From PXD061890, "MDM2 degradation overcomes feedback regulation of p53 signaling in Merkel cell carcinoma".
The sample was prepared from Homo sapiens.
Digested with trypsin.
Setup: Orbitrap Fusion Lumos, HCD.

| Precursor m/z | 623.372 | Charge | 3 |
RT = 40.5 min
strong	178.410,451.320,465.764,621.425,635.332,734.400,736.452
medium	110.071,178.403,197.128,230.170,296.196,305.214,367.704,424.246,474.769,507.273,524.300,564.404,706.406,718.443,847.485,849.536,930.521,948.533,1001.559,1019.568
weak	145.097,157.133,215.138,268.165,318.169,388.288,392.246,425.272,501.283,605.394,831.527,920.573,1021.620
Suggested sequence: [+304.2071]-SDQVITAIN[+0.9840]GIK[+304.2071]
How sure: 99%
Modifications: a TMTpro tag on the N-terminus, deamidation on N9 and a TMTpro tag on K12
Bond coverage: 11 of 11
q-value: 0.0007
Protein match: Polyribonucleotide nucleotidyltransferase 1, mitochondrial (PNPT1, Q8TCS8)
Residues: 408-419
Taxon: Homo sapiens
Measured neutral mass: 1867.094 Da
Identified fragments: 734.400 is b4, 635.332 is b3, 736.452 is y4, 451.320 is y1, 621.425 is y3, 564.404 is y2, 847.485 is b5, 507.273 is b2, 849.536 is y5, 197.128 is int IT-H2O, 706.406 is a4, 930.521 is b6-H2O, 1019.568 is b7, 1001.559 is b7-H2O, 948.533 is b6, 305.214 is intact tag, 718.443 is y4-H2O, 215.138 is int IT, 920.573 is y6, 425.272 is y5++, 392.246 is b1, 1021.620 is y7